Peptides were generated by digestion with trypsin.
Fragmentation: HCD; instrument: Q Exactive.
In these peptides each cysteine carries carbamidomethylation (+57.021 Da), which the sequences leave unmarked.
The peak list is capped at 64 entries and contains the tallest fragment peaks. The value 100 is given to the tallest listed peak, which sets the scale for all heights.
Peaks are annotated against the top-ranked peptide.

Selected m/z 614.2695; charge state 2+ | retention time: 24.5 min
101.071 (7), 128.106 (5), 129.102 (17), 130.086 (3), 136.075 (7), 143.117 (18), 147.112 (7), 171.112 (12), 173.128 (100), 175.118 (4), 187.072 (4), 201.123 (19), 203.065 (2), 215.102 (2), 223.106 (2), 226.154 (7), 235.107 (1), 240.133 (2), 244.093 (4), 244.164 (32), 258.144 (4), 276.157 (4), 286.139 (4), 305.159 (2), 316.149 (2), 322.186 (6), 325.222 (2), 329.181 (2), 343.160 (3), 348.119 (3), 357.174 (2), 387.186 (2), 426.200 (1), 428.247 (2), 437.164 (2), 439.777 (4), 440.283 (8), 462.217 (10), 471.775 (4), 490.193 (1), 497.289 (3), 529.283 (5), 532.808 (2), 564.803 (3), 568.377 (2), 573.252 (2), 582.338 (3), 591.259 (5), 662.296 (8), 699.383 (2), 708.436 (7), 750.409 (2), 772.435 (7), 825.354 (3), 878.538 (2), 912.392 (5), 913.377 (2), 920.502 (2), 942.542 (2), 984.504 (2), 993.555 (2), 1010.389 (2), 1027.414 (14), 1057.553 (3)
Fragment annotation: 129.102 is y1-H2O, 130.086 is y1-NH3, 136.075 is imm(Y), 147.112 is y1, 173.128 is a2, 187.072 is int EG, 201.123 is b2, 203.065 is int DS, 215.102 is int VD, 235.107 is int YA, 258.144 is y2-H2O, 276.157 is y2, 316.149 is b3, 387.186 is y3-H2O, 437.164 is int DSYA, 462.217 is y4, 573.252 is y5-H2O, 591.259 is y5, 662.296 is y6, 825.354 is y7, 912.392 is y8, 1010.389 is y9-NH3, 1027.414 is y9
First choice: TVDSYAEGEEK
Estimated probability: 99%
Other candidates: -
Modifications: none; Formula: C51H78N12O23; Error: -4.7 ppm; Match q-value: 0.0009